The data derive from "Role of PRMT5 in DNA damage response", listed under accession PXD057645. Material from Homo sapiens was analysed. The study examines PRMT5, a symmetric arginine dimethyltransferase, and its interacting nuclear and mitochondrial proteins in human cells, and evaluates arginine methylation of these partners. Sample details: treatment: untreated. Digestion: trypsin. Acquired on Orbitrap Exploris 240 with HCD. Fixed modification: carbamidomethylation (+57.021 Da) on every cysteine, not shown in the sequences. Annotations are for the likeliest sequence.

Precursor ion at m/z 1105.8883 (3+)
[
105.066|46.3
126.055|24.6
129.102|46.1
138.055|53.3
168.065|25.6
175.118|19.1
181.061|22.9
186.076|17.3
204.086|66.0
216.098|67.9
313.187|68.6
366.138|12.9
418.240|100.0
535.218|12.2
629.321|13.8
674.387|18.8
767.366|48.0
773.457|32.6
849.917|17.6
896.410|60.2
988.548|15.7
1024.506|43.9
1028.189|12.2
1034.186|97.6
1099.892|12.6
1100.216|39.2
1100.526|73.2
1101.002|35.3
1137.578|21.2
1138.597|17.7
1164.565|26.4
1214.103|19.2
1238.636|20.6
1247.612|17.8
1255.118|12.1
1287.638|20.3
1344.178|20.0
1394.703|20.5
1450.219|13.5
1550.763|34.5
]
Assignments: 418.24 y4 | 1100.53 y20²⁺ | 313.19 int. PSK | 216.10 b2 | 896.41 y8 | 767.37 y7 | 1024.51 y9 | 1100.22 precursor-NH3³⁺ | 1550.76 y28²⁺ | 1164.57 y21²⁺ | 1137.58 y10 | 1238.64 y11 | 1394.70 y25²⁺ | 1287.64 y23²⁺ | 1344.18 y24²⁺ | 1214.10 y22²⁺ | 175.12 y1 | 674.39 int. PSKTLF | 849.92 y15²⁺ | 988.55 b9 | 629.32 b6 | 1450.22 y26-NH3²⁺ | 1099.89 precursor-H2O³⁺
Call: SQPSKTLFVKGLSEDTTEETLKESFDGSVR
Confidence: confident, 99%
Formula: C143H231N37O53
Calculated mass: 3314.6518 Da
Error: -2.6 ppm
Share of listed intensity explained: 59%
Cleavages seen: 15 of 29
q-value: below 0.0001
Protein: Nucleolin (NCL, P19338)
Species: Homo sapiens
Observed mass: 3314.643 Da